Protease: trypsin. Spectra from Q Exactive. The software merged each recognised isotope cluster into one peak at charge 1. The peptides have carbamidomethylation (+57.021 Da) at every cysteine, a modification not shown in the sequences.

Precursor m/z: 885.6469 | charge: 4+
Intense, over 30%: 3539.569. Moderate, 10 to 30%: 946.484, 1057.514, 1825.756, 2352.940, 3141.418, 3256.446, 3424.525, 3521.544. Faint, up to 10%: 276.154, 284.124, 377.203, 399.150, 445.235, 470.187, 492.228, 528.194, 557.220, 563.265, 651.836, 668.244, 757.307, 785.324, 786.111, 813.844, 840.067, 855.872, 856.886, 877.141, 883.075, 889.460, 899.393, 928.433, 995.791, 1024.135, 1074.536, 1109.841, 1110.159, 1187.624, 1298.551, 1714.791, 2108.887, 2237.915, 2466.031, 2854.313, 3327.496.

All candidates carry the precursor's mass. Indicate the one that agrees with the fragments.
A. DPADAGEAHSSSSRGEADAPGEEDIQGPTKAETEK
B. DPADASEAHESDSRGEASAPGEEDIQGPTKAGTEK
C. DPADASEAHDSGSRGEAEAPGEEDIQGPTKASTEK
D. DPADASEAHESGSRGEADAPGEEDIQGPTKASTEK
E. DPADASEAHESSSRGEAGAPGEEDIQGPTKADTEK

It's E: DPADASEAHESSSRGEAGAPGEEDIQGPTKADTEK. Counting the matched b and y ions gives 11 for A, 15 for B, 15 for C, 15 for D and 30 for E.

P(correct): 0.99
Assigned peaks:
- y2, 276.154
- y3, 377.203
- y4, 492.228
- y5, 563.265
- y8, 889.460
- y8++, 445.235
- y9, 946.484
- y10, 1074.536
- y11, 1187.624
- y12++, 651.836
- y16, 1714.791
- y27+++, 928.433
- y28, 2854.313
- y30+++, 1024.135
- y31, 3141.418
- y32, 3256.446
- y33, 3327.496
- y33+++, 1109.841
- y34, 3424.525
- y34++++, 856.886
- b3, 284.124
- b4, 399.150
- b5, 470.187
- b6, 557.220
- b8, 757.307
- b16++, 813.844
- b19, 1825.756
- b22, 2108.887
- b23, 2237.915
- b24, 2352.940
- b25, 2466.031
- y10-NH3, 1057.514
- b7-H2O, 668.244
- p, 3539.569
- int PGEED, 528.194